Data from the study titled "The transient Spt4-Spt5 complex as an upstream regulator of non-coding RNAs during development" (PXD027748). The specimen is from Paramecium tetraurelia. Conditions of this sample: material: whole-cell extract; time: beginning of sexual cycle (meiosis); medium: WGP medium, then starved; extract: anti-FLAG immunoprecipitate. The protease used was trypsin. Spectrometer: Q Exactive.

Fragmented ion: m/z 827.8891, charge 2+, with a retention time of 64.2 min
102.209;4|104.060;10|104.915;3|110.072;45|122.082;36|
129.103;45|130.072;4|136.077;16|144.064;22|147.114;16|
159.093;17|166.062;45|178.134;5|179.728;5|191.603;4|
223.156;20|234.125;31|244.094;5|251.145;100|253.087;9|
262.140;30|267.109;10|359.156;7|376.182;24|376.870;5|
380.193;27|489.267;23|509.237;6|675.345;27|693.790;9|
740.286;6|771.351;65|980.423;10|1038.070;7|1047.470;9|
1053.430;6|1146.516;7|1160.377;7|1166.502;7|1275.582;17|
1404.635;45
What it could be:
#1 IHEEVNEEWLNDK, almost certain
Precursor error: +0.1 ppm
Matched intensity: 57%
Backbone bonds with an ion: 10 of 12
Neutral mass: 1653.764 Da
Fragment ions:
147.114 → y1
262.140 → y2
376.182 → y3
489.267 → y4
675.345 → y5
1047.470 → y8
1275.582 → y10
1404.635 → y11
771.351 → y12(2+)
380.193 → b3
509.237 → b4
980.423 → b8
1166.502 → b9
129.103 → y1-H2O
359.156 → y3-NH3
223.156 → a2
244.094 → int NE
267.109 → int HE
110.072 → immonium H
159.093 → immonium W